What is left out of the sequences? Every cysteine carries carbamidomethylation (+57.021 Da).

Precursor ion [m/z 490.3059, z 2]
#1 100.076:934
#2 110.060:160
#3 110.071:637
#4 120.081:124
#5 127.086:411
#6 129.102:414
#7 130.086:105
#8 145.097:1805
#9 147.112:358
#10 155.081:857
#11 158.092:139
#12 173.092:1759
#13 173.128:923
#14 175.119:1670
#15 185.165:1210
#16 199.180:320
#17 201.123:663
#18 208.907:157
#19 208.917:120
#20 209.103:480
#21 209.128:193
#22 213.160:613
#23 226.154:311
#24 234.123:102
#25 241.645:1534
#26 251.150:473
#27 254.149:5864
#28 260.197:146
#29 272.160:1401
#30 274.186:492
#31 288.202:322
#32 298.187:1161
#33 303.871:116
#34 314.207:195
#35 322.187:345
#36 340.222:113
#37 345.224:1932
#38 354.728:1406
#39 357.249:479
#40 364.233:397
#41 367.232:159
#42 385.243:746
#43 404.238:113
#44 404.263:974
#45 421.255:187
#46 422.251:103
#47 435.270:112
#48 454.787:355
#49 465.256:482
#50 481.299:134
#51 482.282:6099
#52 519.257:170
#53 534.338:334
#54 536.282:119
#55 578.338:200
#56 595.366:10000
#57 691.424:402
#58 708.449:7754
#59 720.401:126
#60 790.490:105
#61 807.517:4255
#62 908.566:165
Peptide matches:
- ATVILHAVR, 99%
Mods: none; Molecular formula: C44H78N14O11; Calculated mass: 978.5974 Da; Precursor mass error: -0.2 ppm; Share of listed intensity explained: 92%; Cleavages seen: 8 of 8; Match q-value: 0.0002; Organism: Homo sapiens; Precursor neutral mass: 978.597 Da
Fragment matches: 595.366 = y5, 708.449 = y6, 482.282 = y4, 254.149 = b3-H2O, 807.517 = y7, 345.224 = y3, 145.097 = a2, 173.092 = b2, 175.119 = y1, 241.645 = y4^2, 354.728 = y6^2, 272.160 = b3, 185.165 = int. VI-CO, 298.187 = y5^2, 404.263 = y7^2, 173.128 = int. TV-CO, 155.081 = b2-H2O, 385.243 = b4, 201.123 = int. TV, 110.071 = imm H, 213.160 = int. VI, 274.186 = y2, 465.256 = y4-NH3, 209.103 = int. HA, 357.249 = a4, 251.150 = int. LH, 691.424 = y6-NH3, 364.233 = int. ILH, 454.787 = y8^2, 322.187 = int. LHA, 578.338 = y5-NH3, 314.207 = int. TVI, 421.255 = int. LHAV, 908.566 = y8, 367.232 = b4-H2O, 158.092 = y1-NH3, 481.299 = prec-H2O^2, 435.270 = int. ILHA, 790.490 = y7-NH3

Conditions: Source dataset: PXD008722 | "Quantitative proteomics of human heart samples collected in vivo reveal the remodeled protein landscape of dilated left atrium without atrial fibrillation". In terms of species, the sample is from Homo sapiens. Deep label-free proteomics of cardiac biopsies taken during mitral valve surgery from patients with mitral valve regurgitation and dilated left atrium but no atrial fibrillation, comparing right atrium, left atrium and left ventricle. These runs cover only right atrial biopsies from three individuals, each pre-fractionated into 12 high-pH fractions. Experimental condition: material: right atrium biopsy; clinical group: mitral valve regurgitation; fraction: 11. Protein cleavage by trypsin. Peptides were fragmented with HCD and the spectra were recorded on Q Exactive.